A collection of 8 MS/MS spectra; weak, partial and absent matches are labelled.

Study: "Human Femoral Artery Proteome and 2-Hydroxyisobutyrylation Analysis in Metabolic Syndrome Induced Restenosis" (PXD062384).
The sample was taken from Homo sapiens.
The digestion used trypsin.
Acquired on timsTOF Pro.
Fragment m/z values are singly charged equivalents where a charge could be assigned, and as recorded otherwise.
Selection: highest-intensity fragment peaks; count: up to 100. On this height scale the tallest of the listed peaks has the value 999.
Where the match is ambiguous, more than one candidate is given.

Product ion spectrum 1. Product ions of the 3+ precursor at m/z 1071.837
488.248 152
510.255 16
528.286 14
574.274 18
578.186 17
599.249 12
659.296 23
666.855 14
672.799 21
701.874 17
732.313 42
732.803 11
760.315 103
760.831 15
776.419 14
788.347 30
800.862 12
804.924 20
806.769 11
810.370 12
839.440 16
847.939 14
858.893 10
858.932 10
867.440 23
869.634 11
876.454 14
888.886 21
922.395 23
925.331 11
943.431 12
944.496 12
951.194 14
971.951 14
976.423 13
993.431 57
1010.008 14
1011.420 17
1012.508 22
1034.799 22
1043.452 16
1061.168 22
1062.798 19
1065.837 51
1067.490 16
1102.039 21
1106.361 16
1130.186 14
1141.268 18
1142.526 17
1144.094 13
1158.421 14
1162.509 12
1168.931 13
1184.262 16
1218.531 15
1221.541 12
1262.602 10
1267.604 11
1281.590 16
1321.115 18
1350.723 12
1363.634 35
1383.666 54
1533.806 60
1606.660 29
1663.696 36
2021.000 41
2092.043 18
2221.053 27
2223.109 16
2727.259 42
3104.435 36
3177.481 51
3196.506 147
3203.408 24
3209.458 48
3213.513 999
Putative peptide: SQLQALHIGLDSSSIGSGPGDAEADDGFPESR
Est. probability: 90%
Bonds covered: 13 of 31; Protein: Rho-associated protein kinase 2 (ROCK2, O75116); Order taken from the database: S1-A5, L6-H7, I8-S13, P19-D21, D25-F28, P29-R32
Interpreted peaks:
488.248	y4
922.395	y8
993.431	y9
760.315	y15++
1606.660	y16
1663.696	y17
888.886	y18++
1218.531	y25++
528.286	b5
1350.723	b13
847.939	b17++
876.454	b18++
2021.000	b21
2092.043	b22
2221.053	b23
1363.634	b28++
666.855	b13-H2O++
1533.806	b15-NH3
839.440	b17-NH3++
867.440	b18-H2O++
944.496	b20-H2O++
1102.039	b23-H2O++
1281.590	b27-NH3++
1065.837	precursor-H2O+++
3213.513	precursor

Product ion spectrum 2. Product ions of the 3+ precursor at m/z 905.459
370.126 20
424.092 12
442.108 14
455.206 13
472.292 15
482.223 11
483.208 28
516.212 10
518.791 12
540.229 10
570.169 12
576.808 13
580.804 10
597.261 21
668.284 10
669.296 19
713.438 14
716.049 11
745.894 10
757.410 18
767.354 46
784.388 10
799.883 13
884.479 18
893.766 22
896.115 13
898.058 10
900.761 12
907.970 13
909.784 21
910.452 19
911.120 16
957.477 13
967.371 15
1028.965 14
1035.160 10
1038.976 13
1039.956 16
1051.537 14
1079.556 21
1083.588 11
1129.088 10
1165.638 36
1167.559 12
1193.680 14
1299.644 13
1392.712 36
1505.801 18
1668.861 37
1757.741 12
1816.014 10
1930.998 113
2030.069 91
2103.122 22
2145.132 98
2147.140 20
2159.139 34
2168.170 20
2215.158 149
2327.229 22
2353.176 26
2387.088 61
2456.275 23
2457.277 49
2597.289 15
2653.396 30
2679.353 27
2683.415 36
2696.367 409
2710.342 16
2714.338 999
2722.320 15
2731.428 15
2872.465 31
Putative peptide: QEELGGAVYVYLNQGGHWAGISPLR
Est. probability: 99%
Bonds covered: 12 of 24; Protein: Integrin alpha-7 (ITGA7, Q13683); Order taken from the database: Q1-E2, E3-L4, G6-A7, N13-G16, H17-W18, A19-I21, S22-R25
Interpreted peaks:
472.292	y4
713.438	y7
518.791	y9++
1392.712	y13
1505.801	y14
1668.861	y15
884.479	y16++
1930.998	y17
2030.069	y18
1079.556	y20++
2215.158	y21
2457.277	y23
784.388	b8
957.477	y17-NH3++
370.126	b3-NH3
482.223	b4-H2O
483.208	b4-NH3
540.229	b5-NH3
597.261	b6-NH3
668.284	b7-NH3
767.354	b8-NH3

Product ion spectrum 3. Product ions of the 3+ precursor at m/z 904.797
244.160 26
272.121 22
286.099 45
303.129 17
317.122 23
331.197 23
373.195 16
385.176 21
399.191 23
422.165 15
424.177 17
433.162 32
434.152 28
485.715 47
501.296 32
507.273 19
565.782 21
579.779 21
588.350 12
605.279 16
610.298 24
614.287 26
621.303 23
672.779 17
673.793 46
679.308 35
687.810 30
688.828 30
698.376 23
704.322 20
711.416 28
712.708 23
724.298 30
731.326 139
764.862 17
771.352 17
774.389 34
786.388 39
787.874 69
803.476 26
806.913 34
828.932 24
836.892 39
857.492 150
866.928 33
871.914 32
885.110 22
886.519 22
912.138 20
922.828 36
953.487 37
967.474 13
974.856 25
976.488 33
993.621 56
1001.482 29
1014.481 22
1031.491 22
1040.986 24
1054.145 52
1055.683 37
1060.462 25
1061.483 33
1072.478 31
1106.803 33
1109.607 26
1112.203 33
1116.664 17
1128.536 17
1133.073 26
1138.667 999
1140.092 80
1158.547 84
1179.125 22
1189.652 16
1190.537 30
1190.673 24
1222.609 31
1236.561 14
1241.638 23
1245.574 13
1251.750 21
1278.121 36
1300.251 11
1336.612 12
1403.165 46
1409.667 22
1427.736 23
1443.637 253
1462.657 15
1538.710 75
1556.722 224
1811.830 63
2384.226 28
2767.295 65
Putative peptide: GSNMFNHLSAVSESIPALGWIAVSPK
Est. probability: 90%
Bonds covered: 8 of 25; Order taken from the database: G1-V11, P16-A17, G19-V23, S24-K26
Interpreted peaks:
331.197	y3
857.492	y8
1138.667	y11
1251.750	y12
1158.547	b11
579.779	b11++
1245.574	b12
687.810	b13++
731.326	b14++
787.874	b15++
871.914	b17++
485.715	b9-H2O++
614.287	b12-H2O++
679.308	b13-NH3++
1443.637	b14-H2O
1556.722	b15-H2O
1133.073	b22-H2O++

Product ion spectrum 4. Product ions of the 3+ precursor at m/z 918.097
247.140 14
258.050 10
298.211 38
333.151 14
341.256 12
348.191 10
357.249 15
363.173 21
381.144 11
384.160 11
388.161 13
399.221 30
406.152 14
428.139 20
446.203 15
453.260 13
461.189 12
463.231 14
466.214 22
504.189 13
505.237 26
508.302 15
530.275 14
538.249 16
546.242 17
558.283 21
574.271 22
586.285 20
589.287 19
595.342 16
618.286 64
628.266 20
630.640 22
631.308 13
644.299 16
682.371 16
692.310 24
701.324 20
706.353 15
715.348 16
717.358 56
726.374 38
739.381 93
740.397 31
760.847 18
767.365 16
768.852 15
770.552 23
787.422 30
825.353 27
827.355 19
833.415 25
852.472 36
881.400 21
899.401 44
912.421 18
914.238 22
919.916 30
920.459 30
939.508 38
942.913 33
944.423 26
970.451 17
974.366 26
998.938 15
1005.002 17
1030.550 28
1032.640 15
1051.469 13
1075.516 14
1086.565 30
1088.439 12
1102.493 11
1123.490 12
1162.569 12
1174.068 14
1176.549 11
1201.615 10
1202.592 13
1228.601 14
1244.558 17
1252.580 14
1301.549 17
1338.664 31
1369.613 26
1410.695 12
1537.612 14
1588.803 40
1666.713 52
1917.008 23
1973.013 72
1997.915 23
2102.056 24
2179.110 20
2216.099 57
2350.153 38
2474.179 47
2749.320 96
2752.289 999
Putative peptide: FMEENEGHIVDIHDFSLGSSPHVR
Est. probability: 99%
Bonds covered: 16 of 23; Protein: CD109 antigen (CD109, Q6YHK3); Order taken from the database: F1-M2, G7-H8, V10-D11, P21-R24
Interpreted peaks:
508.302	y4
595.342	y5
682.371	y6
739.381	y7
852.472	y8
939.508	y9
1086.565	y10
1201.615	y11
1338.664	y12
726.374	y13++
833.415	y15++
1973.013	y18
2102.056	y19
2216.099	y20
2474.179	y22
974.366	b8
1301.549	b11
1666.713	b14
717.358	y13-H2O++
1228.601	y22-H2O++
825.353	b14-NH3++
998.938	b17-NH3++
912.421	precursor-NH3+++
2752.289	precursor
348.191	internal FSL

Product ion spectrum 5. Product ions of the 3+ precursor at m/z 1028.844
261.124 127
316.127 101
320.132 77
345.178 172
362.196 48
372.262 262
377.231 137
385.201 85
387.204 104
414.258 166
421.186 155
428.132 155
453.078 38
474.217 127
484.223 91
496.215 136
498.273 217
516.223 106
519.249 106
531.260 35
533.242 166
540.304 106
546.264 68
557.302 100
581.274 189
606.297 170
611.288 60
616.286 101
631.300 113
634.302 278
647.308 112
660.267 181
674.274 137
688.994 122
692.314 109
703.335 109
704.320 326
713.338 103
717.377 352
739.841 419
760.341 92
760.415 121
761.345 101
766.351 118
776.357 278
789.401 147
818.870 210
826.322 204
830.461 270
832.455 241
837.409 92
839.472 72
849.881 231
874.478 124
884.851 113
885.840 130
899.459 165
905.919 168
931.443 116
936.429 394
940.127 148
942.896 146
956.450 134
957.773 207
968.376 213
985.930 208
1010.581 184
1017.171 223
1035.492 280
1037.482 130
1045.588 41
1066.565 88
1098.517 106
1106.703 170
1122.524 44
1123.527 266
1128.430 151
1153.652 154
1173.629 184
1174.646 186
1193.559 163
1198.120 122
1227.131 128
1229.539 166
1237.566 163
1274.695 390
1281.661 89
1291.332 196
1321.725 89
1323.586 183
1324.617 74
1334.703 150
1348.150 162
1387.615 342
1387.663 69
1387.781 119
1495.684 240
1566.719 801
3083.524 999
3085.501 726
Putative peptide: APGFGGFGSSAVSGGSTAAMITETIIETDKPK
Est. probability: 90%
Bonds covered: 13 of 31; Protein: Coatomer subunit delta (ARCN1, P48444); Order taken from the database: A1-F7, G8-A11, G14-S16, T17-A18, E23-I25, E27-D29, K30-K32
Interpreted peaks:
372.262	y3
717.377	y6
830.461	y7
1173.629	y10
1274.695	y11
1387.781	y12
634.302	b7
936.429	b11
1035.492	b12
1122.524	b13
1323.586	b16
1495.684	b18
1566.719	b19
1348.150	y28-NH3++
616.286	b7-H2O
760.341	b9-H2O
345.178	internal TDK
387.204	internal AAMI
474.217	internal ETDK

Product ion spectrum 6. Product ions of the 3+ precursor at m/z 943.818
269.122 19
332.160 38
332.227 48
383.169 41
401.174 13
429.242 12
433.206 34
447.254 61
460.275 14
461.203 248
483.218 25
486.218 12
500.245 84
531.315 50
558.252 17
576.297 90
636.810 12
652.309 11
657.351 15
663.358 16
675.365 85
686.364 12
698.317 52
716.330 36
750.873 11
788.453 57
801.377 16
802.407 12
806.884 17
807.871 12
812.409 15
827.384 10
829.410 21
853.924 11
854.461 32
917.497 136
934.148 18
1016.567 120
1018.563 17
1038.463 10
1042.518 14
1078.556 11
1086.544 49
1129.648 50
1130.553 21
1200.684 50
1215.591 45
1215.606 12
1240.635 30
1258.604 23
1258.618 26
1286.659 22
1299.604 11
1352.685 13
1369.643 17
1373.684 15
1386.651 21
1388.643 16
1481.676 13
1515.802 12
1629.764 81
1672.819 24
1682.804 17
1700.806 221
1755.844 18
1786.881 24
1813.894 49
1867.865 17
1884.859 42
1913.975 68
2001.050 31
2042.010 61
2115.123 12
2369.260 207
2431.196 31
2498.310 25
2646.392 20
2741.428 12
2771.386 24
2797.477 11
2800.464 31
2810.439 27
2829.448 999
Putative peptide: MTVEMAGTLMGATVHGLIVSGAHRPHR
Est. probability: 60%
Competing matches: anything else 40%
Interpreted peaks:
917.497	y8
1016.567	y9
1129.648	y10
2369.260	y23
2498.310	y24
332.160	b3
461.203	b4
1700.806	b17
1813.894	b18
1240.635	y24-H2O++
1682.804	b17-H2O
2829.448	precursor

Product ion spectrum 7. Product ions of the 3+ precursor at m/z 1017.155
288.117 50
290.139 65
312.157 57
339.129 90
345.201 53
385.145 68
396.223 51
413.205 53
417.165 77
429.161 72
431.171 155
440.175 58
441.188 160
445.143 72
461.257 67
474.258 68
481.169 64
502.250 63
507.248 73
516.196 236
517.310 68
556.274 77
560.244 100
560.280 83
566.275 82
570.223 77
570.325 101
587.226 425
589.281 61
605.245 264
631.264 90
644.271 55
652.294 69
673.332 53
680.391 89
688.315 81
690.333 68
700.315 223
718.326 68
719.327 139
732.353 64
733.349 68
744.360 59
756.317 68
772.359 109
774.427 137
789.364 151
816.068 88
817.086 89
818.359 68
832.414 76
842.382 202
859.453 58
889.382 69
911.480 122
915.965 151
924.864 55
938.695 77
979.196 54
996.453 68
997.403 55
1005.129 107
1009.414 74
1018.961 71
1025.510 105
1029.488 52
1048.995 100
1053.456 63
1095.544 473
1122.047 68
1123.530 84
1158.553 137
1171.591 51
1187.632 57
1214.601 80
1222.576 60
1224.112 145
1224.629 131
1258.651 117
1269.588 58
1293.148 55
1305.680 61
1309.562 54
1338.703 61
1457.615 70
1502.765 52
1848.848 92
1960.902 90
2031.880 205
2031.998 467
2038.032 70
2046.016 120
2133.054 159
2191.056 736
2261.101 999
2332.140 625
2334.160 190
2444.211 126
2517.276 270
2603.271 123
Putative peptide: ETDTSALAAGSSQEVTYAQLDHWALTQR
Est. probability: 90%
Bonds covered: 13 of 27; Protein: Leukocyte-associated immunoglobulin-like receptor 1 (LAIR1, Q6GTX8); Order taken from the database: E1-T4, S12-Q13, E14-Y17, A18-D21, W23-A24, L25-R28
Interpreted peaks:
517.310	y4
774.427	y6
911.480	y7
1338.703	y11
915.965	y15++
2046.016	y17
2133.054	y18
1095.544	y19++
2261.101	y20
2332.140	y21
1258.651	y23++
2603.271	y24
605.245	b6
718.326	b7
789.364	b8
1122.047	y20-H2O++
1214.601	y22-NH3++
1293.148	y24-H2O++
429.161	b4-H2O
516.196	b5-H2O
587.226	b6-H2O
700.315	b7-H2O
842.382	b9-H2O
1222.576	b23-H2O++
690.333	a7

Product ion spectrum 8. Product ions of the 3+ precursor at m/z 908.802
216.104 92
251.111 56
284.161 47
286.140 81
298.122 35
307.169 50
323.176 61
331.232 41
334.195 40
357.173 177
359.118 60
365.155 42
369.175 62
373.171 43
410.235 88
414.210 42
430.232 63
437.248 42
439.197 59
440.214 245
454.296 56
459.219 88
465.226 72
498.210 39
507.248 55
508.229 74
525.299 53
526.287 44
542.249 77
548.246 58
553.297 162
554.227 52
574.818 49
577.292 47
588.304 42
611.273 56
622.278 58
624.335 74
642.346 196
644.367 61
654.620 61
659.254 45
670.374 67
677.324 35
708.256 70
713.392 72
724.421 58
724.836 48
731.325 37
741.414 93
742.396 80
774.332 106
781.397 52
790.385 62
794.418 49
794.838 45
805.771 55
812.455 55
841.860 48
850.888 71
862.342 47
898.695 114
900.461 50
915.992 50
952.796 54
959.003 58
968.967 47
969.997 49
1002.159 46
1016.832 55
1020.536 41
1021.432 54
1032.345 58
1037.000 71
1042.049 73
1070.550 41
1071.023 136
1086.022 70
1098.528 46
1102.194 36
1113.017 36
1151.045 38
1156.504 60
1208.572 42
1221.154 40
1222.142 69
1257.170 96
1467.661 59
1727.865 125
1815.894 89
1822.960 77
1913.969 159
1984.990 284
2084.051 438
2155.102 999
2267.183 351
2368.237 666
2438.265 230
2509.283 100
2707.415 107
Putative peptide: DVAATLAVAVSFEAAC[Carbamidomethyl]PQRPSHLWK
Est. probability: 90%
Bonds covered: 10 of 24; Protein: Chondroitin sulfate proteoglycan 4 (CSPG4, Q6UVK1); Order taken from the database: D1-A3, L6-A7, V10-F12, E13-C16, Q18-P20, S21-K25
Interpreted peaks:
670.374	y5
526.287	y8++
574.818	y9++
790.385	y13++
1042.049	y18++
2267.183	y20
2368.237	y21
286.140	b3
357.173	b4
642.346	b7
741.414	b8
812.455	b9
781.397	y13-H2O++
440.214	b5-H2O
553.297	b6-H2O
624.335	b7-H2O
542.249	internal C[Carbamidomethyl]PQR